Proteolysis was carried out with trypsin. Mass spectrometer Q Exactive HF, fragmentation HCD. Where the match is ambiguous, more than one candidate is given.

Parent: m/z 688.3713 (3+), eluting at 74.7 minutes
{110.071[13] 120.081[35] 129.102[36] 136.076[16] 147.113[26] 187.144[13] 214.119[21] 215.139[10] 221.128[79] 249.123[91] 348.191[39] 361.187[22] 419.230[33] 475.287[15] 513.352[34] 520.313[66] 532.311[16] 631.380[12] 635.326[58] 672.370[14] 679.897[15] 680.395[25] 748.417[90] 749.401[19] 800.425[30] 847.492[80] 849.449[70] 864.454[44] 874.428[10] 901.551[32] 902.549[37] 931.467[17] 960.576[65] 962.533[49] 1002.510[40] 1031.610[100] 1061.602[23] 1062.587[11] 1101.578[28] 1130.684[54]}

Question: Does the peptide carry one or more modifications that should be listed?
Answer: Yes. The peptide carries the following: carbamidomethylation on C14.

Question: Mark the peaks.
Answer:
y1 +K: 147.113
y4 +SQL: 475.287
y5 +C(cam): 635.326
y7 +TL: 849.449
y8 +L: 962.533
y9 +V: 1061.602
b6: 672.370
b7 +Q: 800.425
b8 +M: 931.467
b9 +A: 1002.510
b10 +V: 1101.578
y1-18: 129.102
immonium F: 120.081

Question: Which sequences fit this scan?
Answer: KPAEFVQMAVLTLC(cam)SQLK
Confidence: 0.99

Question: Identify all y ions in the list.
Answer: y1, y4, y5, y7, y8 and y9.

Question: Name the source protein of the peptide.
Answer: Acyl-coenzyme A oxidase (F2P81_002155, A0A6A4TDG2), residues 609 to 626; number of other genes with the same peptide: 2.

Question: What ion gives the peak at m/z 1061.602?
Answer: At m/z 1061.602: y9, corresponding to the last 9 residues (VLTLCSQLK), charge 1+.